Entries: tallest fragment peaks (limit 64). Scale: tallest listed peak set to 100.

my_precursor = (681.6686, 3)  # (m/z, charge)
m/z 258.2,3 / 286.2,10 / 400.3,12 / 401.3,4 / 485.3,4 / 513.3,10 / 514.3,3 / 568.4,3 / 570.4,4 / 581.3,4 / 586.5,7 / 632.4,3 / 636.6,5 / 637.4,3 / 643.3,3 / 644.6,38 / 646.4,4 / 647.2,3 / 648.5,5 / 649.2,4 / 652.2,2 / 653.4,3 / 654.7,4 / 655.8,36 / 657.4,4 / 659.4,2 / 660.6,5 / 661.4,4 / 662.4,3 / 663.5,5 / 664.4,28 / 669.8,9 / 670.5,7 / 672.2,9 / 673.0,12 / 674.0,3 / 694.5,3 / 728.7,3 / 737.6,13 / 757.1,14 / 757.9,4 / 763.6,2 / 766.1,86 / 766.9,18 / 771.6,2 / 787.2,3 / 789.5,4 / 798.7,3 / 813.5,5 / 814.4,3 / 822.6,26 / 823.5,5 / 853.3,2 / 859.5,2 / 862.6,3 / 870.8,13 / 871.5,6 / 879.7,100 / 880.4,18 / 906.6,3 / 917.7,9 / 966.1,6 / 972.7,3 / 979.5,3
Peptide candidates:
1. VWNLGSNTPNFTLEGHEK (0.99)
PTMs: none; Bonds covered: 8 of 17
Labelled peaks:
879.7  y16^2
766.1  y14^2
822.6  y15^2
757.1  y14-H2O^2
737.6  y13^2
870.8  y16-H2O^2 or y16-NH3^2
400.3  b3
286.2  b2
513.3  b4
586.5  y10^2
570.4  b5
401.3  b3 M+1
657.4  b6
514.3  b4 M+1
972.7  y17^2
771.6  b7

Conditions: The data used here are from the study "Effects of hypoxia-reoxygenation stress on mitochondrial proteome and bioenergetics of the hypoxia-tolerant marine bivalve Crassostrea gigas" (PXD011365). Sample: Magallana gigas. Sample conditions: material: gill mitochondria; extract: phosphoprotein-enriched mitochondrial proteins. enzyme=trypsin. Fragment tolerance: 0.5 m/z.